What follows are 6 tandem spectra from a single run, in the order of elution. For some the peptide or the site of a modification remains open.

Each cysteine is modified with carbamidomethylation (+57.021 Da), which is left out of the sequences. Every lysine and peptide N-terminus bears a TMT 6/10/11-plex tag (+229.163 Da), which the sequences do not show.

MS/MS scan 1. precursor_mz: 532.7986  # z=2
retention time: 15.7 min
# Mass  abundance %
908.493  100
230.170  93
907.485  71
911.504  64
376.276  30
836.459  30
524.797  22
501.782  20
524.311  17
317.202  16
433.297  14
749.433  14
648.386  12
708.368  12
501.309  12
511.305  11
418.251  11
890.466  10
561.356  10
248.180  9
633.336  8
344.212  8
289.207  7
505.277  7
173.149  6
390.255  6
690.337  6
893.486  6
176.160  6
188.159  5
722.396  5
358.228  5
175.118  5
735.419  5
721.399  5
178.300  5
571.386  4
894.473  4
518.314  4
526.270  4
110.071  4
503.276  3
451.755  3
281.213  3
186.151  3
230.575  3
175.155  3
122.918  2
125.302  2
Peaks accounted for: -
Best hit: not identified

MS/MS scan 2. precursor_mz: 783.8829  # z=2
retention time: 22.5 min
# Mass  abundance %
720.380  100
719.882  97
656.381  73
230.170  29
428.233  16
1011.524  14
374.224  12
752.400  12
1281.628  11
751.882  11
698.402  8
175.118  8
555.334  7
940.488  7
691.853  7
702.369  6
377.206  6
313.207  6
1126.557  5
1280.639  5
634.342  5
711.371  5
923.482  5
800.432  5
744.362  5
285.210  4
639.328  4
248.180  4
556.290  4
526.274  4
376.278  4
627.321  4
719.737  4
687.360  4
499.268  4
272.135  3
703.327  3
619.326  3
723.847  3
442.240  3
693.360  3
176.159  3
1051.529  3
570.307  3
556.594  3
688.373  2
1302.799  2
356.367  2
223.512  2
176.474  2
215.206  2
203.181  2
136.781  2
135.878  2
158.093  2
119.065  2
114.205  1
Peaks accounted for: -
Best hit: none found

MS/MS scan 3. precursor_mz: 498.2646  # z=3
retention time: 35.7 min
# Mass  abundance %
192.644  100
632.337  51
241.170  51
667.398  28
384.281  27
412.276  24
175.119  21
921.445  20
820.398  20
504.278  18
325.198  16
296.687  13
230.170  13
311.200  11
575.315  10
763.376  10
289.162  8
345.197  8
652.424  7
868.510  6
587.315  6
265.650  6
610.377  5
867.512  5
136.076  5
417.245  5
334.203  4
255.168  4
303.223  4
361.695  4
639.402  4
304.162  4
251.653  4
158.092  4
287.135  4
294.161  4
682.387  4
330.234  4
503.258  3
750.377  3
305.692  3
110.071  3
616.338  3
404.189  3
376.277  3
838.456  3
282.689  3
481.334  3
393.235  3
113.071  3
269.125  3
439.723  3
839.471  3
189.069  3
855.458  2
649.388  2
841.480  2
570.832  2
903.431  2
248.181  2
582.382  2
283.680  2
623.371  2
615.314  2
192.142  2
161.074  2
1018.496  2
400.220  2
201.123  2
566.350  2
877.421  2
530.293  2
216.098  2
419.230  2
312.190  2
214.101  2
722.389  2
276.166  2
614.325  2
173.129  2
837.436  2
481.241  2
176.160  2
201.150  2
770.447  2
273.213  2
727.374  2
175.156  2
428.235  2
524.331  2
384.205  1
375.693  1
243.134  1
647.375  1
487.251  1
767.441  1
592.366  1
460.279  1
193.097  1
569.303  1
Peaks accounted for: -
Best hit: no confident match

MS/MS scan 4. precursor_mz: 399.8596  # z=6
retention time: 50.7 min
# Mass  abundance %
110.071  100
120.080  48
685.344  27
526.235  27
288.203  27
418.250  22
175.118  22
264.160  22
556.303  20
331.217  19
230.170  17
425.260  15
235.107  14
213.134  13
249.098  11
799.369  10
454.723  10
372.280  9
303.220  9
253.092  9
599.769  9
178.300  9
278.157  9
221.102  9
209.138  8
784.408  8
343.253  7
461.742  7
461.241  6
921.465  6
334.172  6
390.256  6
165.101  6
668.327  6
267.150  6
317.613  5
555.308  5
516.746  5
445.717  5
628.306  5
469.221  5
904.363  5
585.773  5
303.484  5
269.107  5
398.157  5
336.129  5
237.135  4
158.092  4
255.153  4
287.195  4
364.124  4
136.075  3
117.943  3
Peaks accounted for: -
Best hit: no confident match

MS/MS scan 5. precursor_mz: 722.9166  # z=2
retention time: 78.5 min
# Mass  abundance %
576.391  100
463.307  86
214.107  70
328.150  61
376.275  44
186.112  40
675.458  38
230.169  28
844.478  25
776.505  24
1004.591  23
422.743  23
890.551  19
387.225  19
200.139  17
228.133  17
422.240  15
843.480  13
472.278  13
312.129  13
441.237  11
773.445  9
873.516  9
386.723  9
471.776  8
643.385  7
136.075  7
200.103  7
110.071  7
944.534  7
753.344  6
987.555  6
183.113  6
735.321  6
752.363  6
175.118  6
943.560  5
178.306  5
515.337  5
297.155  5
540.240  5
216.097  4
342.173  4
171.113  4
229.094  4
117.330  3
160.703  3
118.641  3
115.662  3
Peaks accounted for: -
Best hit: no peptide assigned

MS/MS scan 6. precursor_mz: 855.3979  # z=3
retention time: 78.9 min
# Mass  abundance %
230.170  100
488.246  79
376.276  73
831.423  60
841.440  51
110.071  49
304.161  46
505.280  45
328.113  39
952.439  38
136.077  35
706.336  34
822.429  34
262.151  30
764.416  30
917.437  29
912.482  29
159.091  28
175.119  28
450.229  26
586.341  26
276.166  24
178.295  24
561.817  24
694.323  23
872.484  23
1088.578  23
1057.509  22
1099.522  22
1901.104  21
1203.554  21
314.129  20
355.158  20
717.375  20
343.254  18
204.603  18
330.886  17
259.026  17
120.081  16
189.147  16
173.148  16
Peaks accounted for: -
Best hit: no peptide assigned

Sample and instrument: Species in the dataset: Homo sapiens and Mus musculus. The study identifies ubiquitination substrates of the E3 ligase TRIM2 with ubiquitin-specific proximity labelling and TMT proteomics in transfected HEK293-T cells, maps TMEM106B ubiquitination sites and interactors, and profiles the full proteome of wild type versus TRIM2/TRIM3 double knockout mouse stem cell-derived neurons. Recorded for this sample: method: TMT isobaric labelling, high pH reversed-phase fractionation, nanoLC-MS/MS DDA; fraction: fraction 10. The proteins underwent trypsin digestion. Fragmented by HCD.